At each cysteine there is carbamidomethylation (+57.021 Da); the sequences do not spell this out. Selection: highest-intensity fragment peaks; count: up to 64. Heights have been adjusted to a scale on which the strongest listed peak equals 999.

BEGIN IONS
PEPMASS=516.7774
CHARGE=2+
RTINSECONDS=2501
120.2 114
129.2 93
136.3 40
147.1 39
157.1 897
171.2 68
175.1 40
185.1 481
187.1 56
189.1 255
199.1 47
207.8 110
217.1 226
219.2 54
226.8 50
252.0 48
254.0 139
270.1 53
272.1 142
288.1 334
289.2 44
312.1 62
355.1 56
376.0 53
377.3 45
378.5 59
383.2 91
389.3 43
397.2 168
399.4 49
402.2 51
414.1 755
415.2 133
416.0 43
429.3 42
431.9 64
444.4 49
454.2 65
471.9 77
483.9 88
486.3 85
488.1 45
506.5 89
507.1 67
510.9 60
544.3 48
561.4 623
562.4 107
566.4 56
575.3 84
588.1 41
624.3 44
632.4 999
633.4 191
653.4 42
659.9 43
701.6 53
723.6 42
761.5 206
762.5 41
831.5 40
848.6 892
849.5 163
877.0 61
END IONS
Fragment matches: 175.1 (y1), 414.1 (y4), 561.4 (y5), 632.4 (y6), 761.5 (y7), 848.6 (y8), 185.1 (b2), 272.1 (b3), 397.2 (y4-NH3), 544.3 (y5-NH3), 831.5 (y8-NH3), 383.2 (b4-H2O), 157.1 (a2 or y1-H2O), 120.2 (imm. F), 415.2 (y4 isotope), 562.4 (y5 isotope), 633.4 (y6 isotope), 762.5 (y7 isotope), 849.5 (y8 isotope)
Leading candidate: ALSEAFPAAR, 0.90; IASCEALLR, 0.05
Modified residues: none; Molecular formula: C46H73N13O14; Precursor mass error: +0.2 ppm; Bonds covered: 6 of 9; Order not shown by the fragments: A1-L2, P7-A9

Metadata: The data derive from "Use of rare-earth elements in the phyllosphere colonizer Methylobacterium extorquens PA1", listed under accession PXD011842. The origin of the sample is Methylorubrum extorquens PA1. Proteins were digested with trypsin. The instrument was Orbitrap Fusion, and the fragmentation method was HCD. Expect fragment mass errors of up to 0.5 m/z.